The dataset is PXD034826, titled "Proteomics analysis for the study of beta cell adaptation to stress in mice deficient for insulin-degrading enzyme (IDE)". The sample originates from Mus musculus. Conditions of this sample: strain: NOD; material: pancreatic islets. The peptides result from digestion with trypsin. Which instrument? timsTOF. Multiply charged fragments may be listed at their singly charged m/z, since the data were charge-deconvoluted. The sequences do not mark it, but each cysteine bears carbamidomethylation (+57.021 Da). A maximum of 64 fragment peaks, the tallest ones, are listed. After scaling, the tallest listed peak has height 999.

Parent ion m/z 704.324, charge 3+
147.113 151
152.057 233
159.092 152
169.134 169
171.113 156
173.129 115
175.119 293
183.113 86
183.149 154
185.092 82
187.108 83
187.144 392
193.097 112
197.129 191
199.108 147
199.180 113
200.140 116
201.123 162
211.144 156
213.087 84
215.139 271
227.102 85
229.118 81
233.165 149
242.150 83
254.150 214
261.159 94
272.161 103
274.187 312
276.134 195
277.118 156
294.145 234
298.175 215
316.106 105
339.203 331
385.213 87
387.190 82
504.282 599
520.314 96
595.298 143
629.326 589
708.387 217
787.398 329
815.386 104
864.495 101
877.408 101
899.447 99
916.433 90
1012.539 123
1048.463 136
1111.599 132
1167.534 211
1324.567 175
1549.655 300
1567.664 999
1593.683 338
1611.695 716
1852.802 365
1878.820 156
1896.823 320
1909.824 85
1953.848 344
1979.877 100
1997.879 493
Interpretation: ITGLDPVEANFEGTPEEVR with a calcium ion in place of two protons (+37.947 Da); the site is not settled
Chance of being right: 0.90
Neutral mass: 2109.950 Da
Fragment annotation: y1 +R 175.119, y2 +V 274.187, y5 +PEE 629.326, y7 +GT 787.398, y8 +E 916.433, y14 1611.695, y17 +GLD 1896.823, y18 +T 1997.879, b2 +IT 215.139, b3 +G 272.161, b10 1048.463, b12 +FE 1324.567, y14-H2O 1593.683, y17-H2O 1878.820, y18-H2O 1979.877, b2-H2O 197.129, b3-H2O 254.150, a2 187.144, internal-TGLD 387.190